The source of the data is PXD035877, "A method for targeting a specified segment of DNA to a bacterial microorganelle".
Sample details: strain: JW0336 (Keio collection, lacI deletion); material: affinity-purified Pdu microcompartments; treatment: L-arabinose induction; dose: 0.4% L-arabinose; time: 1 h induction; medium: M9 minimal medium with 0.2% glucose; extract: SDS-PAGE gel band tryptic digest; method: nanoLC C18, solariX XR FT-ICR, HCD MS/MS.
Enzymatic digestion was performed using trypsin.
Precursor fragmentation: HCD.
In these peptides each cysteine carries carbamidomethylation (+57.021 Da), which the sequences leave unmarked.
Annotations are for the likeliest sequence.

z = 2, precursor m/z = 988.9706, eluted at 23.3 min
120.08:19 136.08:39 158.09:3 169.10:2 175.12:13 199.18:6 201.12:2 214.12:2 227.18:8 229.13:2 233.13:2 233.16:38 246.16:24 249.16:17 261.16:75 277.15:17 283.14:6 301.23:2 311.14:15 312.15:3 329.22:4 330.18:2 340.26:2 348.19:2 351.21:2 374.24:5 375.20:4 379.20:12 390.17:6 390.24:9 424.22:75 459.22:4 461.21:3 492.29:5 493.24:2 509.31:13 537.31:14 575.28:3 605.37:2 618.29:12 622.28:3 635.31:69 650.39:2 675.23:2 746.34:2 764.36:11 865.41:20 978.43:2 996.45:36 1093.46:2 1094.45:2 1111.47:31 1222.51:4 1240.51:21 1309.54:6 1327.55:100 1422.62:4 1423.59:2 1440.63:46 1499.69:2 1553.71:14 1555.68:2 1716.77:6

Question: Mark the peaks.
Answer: 175.12 y1 +R; 246.16 y2 +A; 375.20 y3 +E; 635.31 y5 +PY; 764.36 y6 +E; 865.41 y7 +T; 996.45 y8 +M; 1111.47 y9 +D; 1240.51 y10 +E; 1327.55 y11 +S; 1440.63 y12 +I; 1553.71 y13 +L; 1716.77 y14 +Y; 261.16 b2 +LF; 424.22 b3 +Y; 537.31 b4 +L; 650.39 b5 +I; 158.09 y1-NH3; 229.13 y2-NH3; 618.29 y5-NH3; 978.43 y8-H2O; 1093.46 y9-H2O; 1094.45 y9-NH3; 1222.51 y10-H2O; 1309.54 y11-H2O; 1422.62 y12-H2O; 1423.59 y12-NH3; 233.16 a2; 509.31 a4; 199.18 internal LI-CO; 201.12 internal IS; 227.18 internal LI; 249.16 internal YL-CO; 277.15 internal YL; 283.14 internal FY-CO; 311.14 internal FY; 390.24 internal YLI; 461.21 internal PYEA; 120.08 immonium F; 136.08 immonium Y

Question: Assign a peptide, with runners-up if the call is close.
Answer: LFYLISEDMTEPYEAR
Match confidence: 99%
Other contenders: none close